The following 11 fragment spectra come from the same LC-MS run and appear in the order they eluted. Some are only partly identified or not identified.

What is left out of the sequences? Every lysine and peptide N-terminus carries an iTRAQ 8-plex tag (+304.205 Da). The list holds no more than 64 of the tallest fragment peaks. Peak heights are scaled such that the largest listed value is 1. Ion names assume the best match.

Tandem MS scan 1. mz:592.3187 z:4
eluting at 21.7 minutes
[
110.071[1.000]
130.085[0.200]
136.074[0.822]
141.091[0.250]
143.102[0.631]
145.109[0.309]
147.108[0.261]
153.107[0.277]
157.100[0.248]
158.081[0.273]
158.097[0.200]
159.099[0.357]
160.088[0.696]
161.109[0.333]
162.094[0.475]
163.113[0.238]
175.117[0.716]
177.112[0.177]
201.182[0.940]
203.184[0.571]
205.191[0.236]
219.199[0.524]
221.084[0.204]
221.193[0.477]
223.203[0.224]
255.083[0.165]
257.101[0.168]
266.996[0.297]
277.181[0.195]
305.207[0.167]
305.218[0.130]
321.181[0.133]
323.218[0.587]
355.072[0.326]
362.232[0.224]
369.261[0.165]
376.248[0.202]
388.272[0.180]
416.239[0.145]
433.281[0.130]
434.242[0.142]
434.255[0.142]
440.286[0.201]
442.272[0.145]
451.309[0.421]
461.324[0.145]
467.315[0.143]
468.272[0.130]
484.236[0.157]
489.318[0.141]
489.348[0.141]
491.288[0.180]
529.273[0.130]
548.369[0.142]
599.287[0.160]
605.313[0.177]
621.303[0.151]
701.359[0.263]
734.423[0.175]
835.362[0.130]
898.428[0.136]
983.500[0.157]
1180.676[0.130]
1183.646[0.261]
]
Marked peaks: y(1) at 175.117, y(5) at 701.359, b(1) at 434.255, b(5) at 1180.676, y(7)-NH3 at 898.428, imm Y at 136.074
Leading candidate: EGQKEDRDVLSYYR
Confidence in the match: fairly confident

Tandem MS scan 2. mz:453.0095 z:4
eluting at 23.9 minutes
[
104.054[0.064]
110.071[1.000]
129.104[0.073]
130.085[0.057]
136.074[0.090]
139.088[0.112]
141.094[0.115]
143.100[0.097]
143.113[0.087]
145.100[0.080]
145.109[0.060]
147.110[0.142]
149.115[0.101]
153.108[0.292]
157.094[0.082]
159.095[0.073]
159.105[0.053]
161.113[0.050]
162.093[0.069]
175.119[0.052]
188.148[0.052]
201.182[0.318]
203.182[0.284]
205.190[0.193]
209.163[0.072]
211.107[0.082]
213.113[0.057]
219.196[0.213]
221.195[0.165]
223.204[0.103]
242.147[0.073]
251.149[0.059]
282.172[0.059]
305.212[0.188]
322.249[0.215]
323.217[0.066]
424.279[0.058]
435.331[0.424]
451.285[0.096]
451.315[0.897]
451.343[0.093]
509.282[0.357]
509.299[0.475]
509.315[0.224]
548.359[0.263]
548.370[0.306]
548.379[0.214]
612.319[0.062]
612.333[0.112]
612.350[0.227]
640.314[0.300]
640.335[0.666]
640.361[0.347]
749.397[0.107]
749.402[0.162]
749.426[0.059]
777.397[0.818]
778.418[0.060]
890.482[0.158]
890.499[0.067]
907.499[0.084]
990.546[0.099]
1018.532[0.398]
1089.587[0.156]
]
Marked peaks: y(1) at 451.315, y(2) at 548.370, b(2) at 509.299, b(3) at 640.335, b(4) at 777.397, b(5) at 890.482, b(6) at 1018.532, b(7) at 1089.587, a(1) at 424.279, a(3) at 612.350, a(4) at 749.402, a(6) at 990.546, LQ internal at 242.147, HL internal at 251.149, imm M at 104.054, imm H at 110.071, tag ion at 305.212
Leading candidate: FGMHLQAATPK
Confidence in the match: confident

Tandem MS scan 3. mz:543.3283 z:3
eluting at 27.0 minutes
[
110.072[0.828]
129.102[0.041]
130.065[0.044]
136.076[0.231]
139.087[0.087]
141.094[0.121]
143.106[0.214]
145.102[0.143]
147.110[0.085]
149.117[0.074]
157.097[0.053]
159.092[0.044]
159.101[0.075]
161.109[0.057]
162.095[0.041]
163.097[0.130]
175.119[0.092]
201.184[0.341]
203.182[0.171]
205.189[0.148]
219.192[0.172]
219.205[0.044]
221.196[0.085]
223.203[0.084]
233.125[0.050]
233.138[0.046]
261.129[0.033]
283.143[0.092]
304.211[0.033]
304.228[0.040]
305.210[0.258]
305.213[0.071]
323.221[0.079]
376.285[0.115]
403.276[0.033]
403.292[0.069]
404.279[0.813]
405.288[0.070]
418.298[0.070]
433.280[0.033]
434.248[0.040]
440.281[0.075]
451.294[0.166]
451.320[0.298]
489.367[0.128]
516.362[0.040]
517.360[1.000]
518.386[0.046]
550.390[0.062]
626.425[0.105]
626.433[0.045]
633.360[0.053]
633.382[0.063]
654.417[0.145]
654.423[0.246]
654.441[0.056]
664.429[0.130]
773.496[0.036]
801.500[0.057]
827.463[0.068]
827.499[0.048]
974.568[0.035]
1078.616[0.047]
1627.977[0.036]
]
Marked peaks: y(1) at 451.320, y(2) at 550.390, y(3) at 664.429, y(4) at 827.499, y(5) at 974.568, b(1) at 404.279, b(2) at 517.360, b(3) at 654.423, b(4) at 801.500, b(6) at 1078.616, a(1) at 376.285, a(2) at 489.367, a(3) at 626.433, a(4) at 773.496, p at 1627.977, imm H at 110.072, imm Y at 136.076, tag ion at 305.213
Leading candidate: VLHFYNVK
Confidence in the match: confident

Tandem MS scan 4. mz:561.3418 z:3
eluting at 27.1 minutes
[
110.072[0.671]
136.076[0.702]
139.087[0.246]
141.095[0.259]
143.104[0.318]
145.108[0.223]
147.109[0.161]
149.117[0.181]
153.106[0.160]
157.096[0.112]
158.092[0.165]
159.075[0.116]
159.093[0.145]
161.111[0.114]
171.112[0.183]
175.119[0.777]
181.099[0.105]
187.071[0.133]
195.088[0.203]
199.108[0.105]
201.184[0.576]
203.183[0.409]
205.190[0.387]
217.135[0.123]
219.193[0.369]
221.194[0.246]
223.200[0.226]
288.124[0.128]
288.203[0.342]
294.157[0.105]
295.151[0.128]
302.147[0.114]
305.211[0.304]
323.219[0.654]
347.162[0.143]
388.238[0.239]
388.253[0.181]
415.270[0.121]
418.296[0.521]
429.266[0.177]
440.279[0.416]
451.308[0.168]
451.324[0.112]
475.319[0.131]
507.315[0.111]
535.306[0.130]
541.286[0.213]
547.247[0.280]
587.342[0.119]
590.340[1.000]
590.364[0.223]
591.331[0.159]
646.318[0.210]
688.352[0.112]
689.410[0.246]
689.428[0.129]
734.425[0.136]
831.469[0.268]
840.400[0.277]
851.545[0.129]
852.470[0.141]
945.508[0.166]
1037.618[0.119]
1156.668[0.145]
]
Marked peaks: y(1) at 175.119, y(2) at 288.203, y(5) at 587.342, y(6) at 734.425, y(7) at 831.469, y(8) at 945.508, b(2) at 851.545, y(1)-NH3 at 158.092, b(7)-NH3^2 at 689.410, tag ion at 305.211
Leading candidate: KNPFGIEIR
Confidence in the match: fairly confident

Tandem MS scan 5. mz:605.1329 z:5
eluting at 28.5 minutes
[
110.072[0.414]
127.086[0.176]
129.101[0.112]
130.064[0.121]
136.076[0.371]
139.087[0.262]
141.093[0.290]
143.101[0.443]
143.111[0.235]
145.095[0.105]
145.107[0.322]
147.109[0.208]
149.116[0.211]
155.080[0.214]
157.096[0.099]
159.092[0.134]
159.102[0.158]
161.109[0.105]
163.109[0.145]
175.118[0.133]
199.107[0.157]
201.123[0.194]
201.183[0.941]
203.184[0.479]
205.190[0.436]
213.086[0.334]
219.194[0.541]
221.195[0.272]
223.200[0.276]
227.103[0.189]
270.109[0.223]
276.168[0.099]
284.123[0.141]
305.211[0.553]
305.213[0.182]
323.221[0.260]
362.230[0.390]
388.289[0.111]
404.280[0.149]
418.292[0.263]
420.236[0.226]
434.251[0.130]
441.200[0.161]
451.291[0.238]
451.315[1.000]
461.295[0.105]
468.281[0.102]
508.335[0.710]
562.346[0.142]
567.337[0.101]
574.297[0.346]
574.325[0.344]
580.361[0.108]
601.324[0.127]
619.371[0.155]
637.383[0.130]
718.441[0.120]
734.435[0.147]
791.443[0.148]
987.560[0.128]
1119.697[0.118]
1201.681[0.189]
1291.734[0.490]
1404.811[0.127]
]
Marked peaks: y(1) at 451.315, y(2) at 508.335, y(3) at 637.383, y(4) at 734.435, y(5) at 791.443, b(1) at 362.230, b(3) at 574.325, b(5) at 1119.697, b(7) at 1291.734, b(8) at 1404.811, y(3)-H2O at 619.371, b(6)-NH3^2 at 580.361, EGP internal at 284.123, tag ion at 305.211
Leading candidate: GPDLKGDISGPDIDIEGPEGK
Confidence in the match: confident

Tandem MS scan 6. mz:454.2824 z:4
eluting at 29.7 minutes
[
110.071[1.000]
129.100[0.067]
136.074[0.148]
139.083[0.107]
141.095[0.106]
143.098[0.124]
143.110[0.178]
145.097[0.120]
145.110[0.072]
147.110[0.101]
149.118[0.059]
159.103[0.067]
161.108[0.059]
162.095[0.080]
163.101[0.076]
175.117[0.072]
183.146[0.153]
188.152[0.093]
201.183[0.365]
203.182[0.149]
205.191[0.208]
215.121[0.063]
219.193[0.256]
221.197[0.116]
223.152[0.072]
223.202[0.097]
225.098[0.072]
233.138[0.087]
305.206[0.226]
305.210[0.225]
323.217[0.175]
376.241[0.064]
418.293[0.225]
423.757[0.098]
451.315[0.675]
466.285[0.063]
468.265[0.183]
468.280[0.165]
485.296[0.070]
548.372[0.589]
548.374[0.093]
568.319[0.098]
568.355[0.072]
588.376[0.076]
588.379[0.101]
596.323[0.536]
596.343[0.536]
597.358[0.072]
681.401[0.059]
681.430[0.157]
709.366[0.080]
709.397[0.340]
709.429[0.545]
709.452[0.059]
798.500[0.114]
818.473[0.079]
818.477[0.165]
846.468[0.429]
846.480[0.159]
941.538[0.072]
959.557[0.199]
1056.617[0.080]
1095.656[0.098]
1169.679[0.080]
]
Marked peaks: y(1) at 451.315, y(2) at 548.372, y(3)^2 at 323.217, b(1) at 468.280, b(2) at 596.343, b(3) at 709.429, b(4) at 846.480, b(5) at 959.557, b(6) at 1056.617, b(7) at 1169.679, b(5)-H2O at 941.538, a(3) at 681.430, imm H at 110.071, imm Y at 136.074
Leading candidate: YQIHIPLPPK
Confidence in the match: confident

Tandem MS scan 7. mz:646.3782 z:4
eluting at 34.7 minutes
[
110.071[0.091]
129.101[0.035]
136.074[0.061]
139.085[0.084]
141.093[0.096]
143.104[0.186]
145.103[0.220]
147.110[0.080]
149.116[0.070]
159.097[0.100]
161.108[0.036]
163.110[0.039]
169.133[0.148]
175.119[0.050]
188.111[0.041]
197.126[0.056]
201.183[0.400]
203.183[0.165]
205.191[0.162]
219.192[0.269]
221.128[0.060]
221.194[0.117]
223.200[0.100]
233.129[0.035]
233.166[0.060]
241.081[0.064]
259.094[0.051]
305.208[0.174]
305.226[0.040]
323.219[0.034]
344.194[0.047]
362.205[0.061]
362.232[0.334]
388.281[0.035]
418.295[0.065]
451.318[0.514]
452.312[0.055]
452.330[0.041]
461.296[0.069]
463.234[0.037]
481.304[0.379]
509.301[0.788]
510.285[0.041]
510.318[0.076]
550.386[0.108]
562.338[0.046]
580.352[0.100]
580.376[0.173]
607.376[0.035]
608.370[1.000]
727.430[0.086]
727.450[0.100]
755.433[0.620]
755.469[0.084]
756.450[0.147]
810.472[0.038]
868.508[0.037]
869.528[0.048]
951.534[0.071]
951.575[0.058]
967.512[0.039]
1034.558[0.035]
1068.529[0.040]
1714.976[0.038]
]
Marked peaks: y(1) at 451.318, y(2) at 550.386, y(6) at 1034.558, y(9) at 1714.976, b(1) at 362.232, b(2) at 509.301, b(3) at 608.370, b(4) at 755.433, b(5) at 868.508, a(2) at 481.304, a(3) at 580.376, PV-CO internal at 169.133, PV internal at 197.126, EE-H2O internal at 241.081, EE internal at 259.094, FIT-H2O internal at 344.194, FIT internal at 362.205
Leading candidate: GFVFITFKEEEPVK
Confidence in the match: confident

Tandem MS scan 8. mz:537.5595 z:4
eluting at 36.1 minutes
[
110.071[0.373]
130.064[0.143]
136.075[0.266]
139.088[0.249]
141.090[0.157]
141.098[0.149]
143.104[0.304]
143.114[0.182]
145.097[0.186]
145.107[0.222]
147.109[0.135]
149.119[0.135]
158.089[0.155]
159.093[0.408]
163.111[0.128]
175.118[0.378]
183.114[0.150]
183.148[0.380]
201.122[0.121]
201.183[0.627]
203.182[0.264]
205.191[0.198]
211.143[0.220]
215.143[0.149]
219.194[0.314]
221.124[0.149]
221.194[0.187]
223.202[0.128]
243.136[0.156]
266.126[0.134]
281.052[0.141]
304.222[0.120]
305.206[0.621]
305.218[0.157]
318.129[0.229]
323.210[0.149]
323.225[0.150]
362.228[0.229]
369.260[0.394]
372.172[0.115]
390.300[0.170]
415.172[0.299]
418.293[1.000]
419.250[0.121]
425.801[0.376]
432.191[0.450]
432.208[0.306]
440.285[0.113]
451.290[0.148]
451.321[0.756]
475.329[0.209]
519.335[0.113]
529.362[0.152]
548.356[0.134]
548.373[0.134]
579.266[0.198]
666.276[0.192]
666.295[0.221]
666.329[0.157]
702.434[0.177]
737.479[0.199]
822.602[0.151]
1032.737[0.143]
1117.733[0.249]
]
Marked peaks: y(1) at 451.321, y(2) at 548.373, b(1) at 362.228, b(4) at 702.434, imm H at 110.071, imm W at 159.093
Leading candidate: GILNWHQFLEGPK
Confidence in the match: tentative

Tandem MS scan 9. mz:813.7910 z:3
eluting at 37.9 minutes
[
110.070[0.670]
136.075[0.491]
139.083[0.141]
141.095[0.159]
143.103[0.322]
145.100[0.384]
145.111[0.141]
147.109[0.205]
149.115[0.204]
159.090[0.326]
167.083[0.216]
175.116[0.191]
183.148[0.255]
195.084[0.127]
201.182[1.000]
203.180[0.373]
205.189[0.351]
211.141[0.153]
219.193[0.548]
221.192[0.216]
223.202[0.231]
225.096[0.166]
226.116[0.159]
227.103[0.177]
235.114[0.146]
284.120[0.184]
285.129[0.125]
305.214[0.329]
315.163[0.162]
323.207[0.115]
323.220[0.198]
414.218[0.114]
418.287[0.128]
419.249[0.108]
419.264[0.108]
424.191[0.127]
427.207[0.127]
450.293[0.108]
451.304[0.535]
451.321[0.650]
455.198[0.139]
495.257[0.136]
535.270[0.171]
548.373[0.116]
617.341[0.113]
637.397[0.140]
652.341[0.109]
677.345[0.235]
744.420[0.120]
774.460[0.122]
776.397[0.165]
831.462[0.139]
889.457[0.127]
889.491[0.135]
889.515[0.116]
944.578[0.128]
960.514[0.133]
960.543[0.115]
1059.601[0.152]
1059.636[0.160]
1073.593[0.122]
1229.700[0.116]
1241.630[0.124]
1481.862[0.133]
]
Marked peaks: y(1) at 451.321, y(2) at 637.397, y(3) at 774.460, y(4) at 831.462, y(5) at 944.578, y(6) at 1073.593, b(1) at 419.249, b(3) at 677.345, b(4) at 776.397, b(5) at 889.491, b(6) at 960.543, b(7) at 1059.601, b(9) at 1229.700, imm H at 110.070, imm W at 159.090, tag ion at 305.214
Leading candidate: NEEVLAVLGHELGHWK
Confidence in the match: confident

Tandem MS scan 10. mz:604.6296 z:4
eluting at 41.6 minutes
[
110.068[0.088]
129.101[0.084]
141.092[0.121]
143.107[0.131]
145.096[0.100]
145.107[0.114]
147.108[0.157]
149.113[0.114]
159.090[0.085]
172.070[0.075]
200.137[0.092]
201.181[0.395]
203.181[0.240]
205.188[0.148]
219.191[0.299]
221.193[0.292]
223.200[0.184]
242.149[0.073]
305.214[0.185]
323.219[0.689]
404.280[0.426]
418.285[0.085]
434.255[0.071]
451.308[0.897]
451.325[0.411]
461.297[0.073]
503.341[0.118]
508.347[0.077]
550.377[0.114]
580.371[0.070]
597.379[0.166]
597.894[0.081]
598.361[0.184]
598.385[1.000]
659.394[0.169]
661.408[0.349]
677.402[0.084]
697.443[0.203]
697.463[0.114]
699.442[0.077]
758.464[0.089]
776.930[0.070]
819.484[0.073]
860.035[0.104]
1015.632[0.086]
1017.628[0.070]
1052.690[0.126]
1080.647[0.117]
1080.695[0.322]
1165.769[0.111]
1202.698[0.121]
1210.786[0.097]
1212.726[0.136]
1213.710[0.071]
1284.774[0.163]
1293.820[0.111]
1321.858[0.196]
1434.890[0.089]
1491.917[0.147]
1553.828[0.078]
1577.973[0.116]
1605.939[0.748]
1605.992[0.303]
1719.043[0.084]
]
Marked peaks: y(1) at 451.325, y(2) at 580.371, y(3) at 677.402, y(6) at 1321.858, b(1) at 434.255, b(5)^2 at 597.379, y(3)-H2O at 659.394, tag ion at 305.214
Leading candidate: EKDIVKLPEK
Confidence in the match: fairly confident

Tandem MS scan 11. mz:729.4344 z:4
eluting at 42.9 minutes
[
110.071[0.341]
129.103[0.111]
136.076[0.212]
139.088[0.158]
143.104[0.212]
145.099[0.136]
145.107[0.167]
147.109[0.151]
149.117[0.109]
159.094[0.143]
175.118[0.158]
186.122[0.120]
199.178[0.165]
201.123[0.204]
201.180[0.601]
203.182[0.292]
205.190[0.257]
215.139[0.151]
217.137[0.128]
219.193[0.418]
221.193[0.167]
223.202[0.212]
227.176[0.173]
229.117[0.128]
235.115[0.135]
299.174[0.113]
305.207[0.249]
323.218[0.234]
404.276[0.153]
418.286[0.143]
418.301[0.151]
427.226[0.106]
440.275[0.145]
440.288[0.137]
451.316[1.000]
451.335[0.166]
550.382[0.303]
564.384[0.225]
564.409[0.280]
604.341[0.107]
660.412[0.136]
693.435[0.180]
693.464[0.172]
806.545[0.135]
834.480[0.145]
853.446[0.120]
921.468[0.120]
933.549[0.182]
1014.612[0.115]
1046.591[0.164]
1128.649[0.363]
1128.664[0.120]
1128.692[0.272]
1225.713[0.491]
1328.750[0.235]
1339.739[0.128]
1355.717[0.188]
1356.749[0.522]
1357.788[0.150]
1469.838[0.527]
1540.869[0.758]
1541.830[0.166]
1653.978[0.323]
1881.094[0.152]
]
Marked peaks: y(1) at 451.316, y(2) at 564.409, y(3) at 693.435, y(4) at 806.545, b(3) at 1014.612, b(4) at 1128.664, b(5) at 1225.713, b(6) at 1356.749, b(7) at 1469.838, b(8) at 1540.869, b(9) at 1653.978, b(11) at 1881.094, b(6)-NH3 at 1339.739, b(13)-NH3^2 at 1046.591, a(6) at 1328.750, LLNV internal at 440.288, imm Y at 136.076
Leading candidate: KYNNPMIALLNVELELK
Confidence in the match: confident

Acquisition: Sample species: Felis catus. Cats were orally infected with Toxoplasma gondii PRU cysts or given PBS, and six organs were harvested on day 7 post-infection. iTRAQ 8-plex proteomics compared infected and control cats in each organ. Sample conditions: time: 7 days post-infection. Digested with trypsin. Source instrument: TripleTOF 5600.